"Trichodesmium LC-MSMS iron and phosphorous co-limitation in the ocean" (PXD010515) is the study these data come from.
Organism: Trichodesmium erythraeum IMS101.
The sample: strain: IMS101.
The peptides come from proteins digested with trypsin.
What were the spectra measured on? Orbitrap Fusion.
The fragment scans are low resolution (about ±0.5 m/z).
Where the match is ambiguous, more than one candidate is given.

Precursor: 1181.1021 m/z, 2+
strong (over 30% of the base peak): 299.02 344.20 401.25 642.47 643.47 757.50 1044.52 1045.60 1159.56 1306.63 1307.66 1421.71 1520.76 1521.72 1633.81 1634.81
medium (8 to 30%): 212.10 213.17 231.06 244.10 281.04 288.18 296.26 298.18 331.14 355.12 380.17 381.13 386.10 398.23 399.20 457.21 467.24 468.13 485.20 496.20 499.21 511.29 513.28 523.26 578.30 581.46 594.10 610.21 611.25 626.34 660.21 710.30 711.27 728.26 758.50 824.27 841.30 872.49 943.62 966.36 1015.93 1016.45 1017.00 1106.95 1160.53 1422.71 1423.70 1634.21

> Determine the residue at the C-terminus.
Arginine, R.

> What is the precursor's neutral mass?
A neutral mass of 2360.190 Da follows from (m/z − 1.00728) × 2.

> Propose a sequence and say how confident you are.
1) DQSPNSVIVDFDTADDKILLR: high

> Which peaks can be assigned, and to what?
244.10 = b2; 288.18 = y2; 331.14 = b3; 401.25 = y3; 642.47 = y5; 643.47 = y5 13C; 710.30 = b7-H2O; 711.27 = b7-NH3; 728.26 = b7; 757.50 = y6; 758.50 = y6 13C; 824.27 = b8-NH3; 841.30 = b8; 872.49 = y7; 943.62 = y8; 1015.93 = y18²⁺; 1044.52 = y9; 1045.60 = y9 13C; 1159.56 = y10; 1160.53 = y10 13C; 1306.63 = y11; 1307.66 = y11 13C; 1421.71 = y12; 1422.71 = y12 13C; 1520.76 = y13; 1521.72 = y13 13C; 1633.81 = y14